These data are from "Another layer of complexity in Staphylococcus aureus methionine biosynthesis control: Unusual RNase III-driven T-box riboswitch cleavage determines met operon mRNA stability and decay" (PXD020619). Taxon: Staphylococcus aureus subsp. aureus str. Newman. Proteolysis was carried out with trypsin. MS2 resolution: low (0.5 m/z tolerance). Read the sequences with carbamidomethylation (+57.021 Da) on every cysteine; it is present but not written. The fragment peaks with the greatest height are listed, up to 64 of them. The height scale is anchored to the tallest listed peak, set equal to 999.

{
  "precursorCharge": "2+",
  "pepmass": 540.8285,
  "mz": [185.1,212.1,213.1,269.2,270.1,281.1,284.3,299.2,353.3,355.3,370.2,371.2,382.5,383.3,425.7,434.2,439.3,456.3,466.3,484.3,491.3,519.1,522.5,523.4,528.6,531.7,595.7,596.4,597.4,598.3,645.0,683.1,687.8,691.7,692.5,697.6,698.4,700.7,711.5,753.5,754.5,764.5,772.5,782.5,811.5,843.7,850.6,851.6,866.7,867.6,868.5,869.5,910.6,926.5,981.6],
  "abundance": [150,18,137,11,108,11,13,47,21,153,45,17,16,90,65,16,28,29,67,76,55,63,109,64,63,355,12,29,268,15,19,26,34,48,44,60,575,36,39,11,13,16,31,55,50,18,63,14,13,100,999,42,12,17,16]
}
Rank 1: VIGLTGGIASGK(+8)
Estimated confidence: firm, 99%
Mods: a heavy SILAC label on K12 | Formula: C41[13C]6H85N11[15N]2O15 | Monoisotopic mass: 1079.6430 Da | Precursor error: -0.5 ppm | Share of listed intensity explained: 77% | Cleavages seen: 8 of 11 | Protein match: Dephospho-CoA kinase (coaE, P63830) | Organism: Staphylococcus aureus | Stretches of unproven order: G6-I8, G11-K12
Fragment ions:
y3	299.2
y4	370.2
y7	597.4
y8	698.4
y9	811.5
y10	868.5
y11 2+	491.3
b2	213.1
b3	270.1
b4	383.3
b5	484.3
b8	711.5
b9	782.5
b10	869.5
y6-H2O	522.5
y10-H2O	850.6
b9-H2O	764.5
a2	185.1
a4	355.3
a5	456.3
parent-H2O 2+	531.7
y10-H2O iso1	851.6